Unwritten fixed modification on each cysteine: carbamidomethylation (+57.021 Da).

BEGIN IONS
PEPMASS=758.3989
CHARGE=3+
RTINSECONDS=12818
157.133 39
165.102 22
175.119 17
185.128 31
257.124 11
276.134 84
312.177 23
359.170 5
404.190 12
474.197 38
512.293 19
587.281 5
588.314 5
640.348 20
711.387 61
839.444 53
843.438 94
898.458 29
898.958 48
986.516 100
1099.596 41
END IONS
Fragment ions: 175.119 [y1], 312.177 [y2], 512.293 [y4], 640.348 [y5], 711.387 [y6], 839.444 [y7], 986.516 [y8], 1099.596 [y9], 843.438 [y14^2+], 185.128 [b2], 588.314 [b5], 898.458 [y15-H2O^2+], 898.958 [y15-NH3^2+], 157.133 [a2], 257.124 [internal-QQ], 276.134 [internal-FQ], 359.170 [internal-PFN], 404.190 [internal-FQQ], 474.197 [internal-PFND], 587.281 [internal-PFNDL]
Peptide: ALFQQPFNDLLFQAQTVHR (confident, 99%)
Mods: none
Mass error: -0.2 ppm
Share of listed intensity explained: 97%
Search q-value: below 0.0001
Source protein: Biotin synthase (bioB, Q88QX2)
Location: 20-38
Residues whose order the peaks leave open: A1-L2, F3-Q5, P6-L10, T16-V17

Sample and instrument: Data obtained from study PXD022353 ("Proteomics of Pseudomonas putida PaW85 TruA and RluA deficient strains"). The sample was prepared from Pseudomonas putida KT2440. The sample: strain: PaW85 (KT2440 isogenic); material: whole cells; genotype: wild type; medium: M9 glucose + casamino acids; time: mid-log phase. For digestion, trypsin was used. The instrument was LTQ Orbitrap XL.